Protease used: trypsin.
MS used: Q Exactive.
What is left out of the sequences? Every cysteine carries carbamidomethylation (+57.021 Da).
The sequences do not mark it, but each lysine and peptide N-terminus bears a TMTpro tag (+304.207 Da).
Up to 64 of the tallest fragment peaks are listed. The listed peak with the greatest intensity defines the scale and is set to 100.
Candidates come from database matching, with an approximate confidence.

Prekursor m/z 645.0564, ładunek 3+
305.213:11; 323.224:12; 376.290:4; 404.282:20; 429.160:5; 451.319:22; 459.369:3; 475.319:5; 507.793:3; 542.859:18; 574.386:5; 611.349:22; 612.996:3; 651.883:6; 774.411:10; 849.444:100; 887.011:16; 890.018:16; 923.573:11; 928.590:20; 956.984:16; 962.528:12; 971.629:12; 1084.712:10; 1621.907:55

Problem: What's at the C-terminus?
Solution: Lysine [K].

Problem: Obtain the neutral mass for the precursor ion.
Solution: A neutral mass of 1932.147 Da follows from (m/z − 1.00728) × 3.

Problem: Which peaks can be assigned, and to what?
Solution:
451.319: y1
971.629: y6
1084.712: y7
542.859: y7^2
404.282: b1
475.319: b2
574.386: b3
849.444: b5
962.528: b6
376.290: a1
305.213: intact tag

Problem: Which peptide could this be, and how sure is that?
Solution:
1. VAVCDIPPRGLK (almost certain)

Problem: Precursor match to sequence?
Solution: Referenced to the computed m/z of 645.0565, the error is -0.1 ppm.